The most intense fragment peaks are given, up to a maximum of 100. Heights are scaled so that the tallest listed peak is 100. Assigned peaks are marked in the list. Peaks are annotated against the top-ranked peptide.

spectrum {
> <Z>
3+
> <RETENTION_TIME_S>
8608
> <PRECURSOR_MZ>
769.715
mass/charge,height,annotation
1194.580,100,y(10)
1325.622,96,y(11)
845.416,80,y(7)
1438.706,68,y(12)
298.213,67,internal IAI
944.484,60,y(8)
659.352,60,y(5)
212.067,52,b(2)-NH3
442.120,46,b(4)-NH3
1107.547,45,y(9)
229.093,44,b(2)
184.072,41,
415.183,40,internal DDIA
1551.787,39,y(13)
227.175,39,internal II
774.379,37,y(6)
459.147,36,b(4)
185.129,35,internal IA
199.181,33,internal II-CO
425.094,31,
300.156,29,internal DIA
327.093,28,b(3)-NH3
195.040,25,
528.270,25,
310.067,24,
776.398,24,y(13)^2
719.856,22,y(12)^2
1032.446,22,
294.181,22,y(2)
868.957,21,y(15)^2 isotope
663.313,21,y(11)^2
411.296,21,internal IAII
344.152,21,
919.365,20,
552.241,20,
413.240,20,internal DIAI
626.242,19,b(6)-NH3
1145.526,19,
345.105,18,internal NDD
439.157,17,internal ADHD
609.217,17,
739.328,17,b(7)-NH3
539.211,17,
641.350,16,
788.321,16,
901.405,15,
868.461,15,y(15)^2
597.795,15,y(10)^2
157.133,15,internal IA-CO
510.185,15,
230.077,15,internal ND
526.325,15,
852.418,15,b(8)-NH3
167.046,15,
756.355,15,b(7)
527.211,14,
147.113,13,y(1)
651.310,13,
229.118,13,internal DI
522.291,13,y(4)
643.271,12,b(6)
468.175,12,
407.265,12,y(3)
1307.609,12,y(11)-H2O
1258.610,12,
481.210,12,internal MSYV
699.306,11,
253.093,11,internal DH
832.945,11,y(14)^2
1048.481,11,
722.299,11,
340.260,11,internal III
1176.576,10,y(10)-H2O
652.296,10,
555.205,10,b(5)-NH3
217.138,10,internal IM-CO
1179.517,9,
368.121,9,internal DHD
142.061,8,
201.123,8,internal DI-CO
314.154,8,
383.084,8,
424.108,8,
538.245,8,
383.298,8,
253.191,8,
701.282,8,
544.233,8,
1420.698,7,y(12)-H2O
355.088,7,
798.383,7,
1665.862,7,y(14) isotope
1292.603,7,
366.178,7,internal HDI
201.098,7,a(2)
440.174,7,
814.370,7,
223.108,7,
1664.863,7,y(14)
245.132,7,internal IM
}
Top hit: NNDDIAIIIMSYVADHDIFK (confidence 99%)
PTMs: none
Formula: C103H159N25O33S
Cleavages seen: 17 of 19
Protein: Transcriptional regulator (B9G79_02165, A0A1Z3N4Q6)
Position in protein: 81-100
Taxon: Bdellovibrio bacteriovorus
Precursor neutral mass: 2306.123 Da
Residues whose order the peaks leave open: none

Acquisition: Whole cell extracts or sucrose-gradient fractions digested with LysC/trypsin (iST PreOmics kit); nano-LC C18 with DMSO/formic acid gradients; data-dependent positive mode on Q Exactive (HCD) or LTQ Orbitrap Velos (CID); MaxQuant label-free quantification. The sample: organism: Bdellovibrio bacteriovorus; material: cells; extract: whole cell extract; method: Q Exactive, HCD, 120 min gradient. Digestion protease: trypsin. Fragmentation technique: HCD.